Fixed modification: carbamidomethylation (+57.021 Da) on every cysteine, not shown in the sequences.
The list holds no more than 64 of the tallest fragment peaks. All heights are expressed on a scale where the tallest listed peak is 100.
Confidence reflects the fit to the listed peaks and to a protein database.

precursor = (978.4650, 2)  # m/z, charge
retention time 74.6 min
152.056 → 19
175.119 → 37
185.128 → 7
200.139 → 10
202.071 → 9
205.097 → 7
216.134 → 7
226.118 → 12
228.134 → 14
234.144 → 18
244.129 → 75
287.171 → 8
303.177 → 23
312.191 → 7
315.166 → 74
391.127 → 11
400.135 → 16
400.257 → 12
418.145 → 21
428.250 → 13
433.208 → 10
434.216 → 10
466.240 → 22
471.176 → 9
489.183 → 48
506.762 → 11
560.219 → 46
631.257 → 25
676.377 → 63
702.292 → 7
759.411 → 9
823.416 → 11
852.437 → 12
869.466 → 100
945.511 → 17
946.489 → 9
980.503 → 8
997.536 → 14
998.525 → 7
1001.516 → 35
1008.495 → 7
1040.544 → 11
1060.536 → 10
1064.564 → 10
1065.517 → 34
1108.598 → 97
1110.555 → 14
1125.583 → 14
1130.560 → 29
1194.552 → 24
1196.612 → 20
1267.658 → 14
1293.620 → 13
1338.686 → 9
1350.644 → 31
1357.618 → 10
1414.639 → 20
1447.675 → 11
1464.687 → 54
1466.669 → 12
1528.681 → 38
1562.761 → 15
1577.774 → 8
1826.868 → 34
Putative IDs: {"SGVAINGYEGGQM(ox)PLYQR": 0.99}
Modified residues: oxidation on M13
Elemental formula: C84H130N24O28S
Precursor mass error: -2.7 ppm
Cleavages seen: 13 of 17
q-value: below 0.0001
Protein: Large ribosomal subunit protein uL15 (rplO, Q5LW38)
Position in protein: 42-59
Organism: Ruegeria pomeroyi
Measured neutral mass: 1954.915 Da
Fragment annotation:
- 175.12: y1+
- 216.13: a3+
- 226.12: b3-H2O+
- 228.13: internal-GVA
- 244.13: b3+
- 287.17: a4+
- 303.18: y2+
- 315.17: b4+
- 400.26: a5+
- 428.25: b5+
- 466.24: y3+
- 676.38: y5+
- 759.41: y6-CH4SO+
- 823.42: y6+
- 1001.52: y9-CH4SO+
- 1008.50: y8+
- 1065.52: y9+
- 1130.56: y10-CH4SO+
- 1194.55: y10+
- 1293.62: y11-CH4SO+
- 1350.64: y12-CH4SO+
- 1357.62: y11+
- 1414.64: y12+
- 1464.69: y13-CH4SO+
- 1528.68: y13+
- 1577.77: y14-CH4SO+

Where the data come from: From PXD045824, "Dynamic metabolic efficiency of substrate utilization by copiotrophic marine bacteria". Organisms in this study: Alteromonas macleodii and Ruegeria pomeroyi DSS-3. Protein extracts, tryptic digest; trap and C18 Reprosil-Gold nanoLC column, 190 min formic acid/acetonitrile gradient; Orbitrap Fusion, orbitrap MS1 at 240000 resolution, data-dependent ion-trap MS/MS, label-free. Conditions of this sample: strain: DSS-3; material: cells; medium: glucose + acetate. Protease used: trypsin. Mass spectrometer used: Orbitrap Fusion.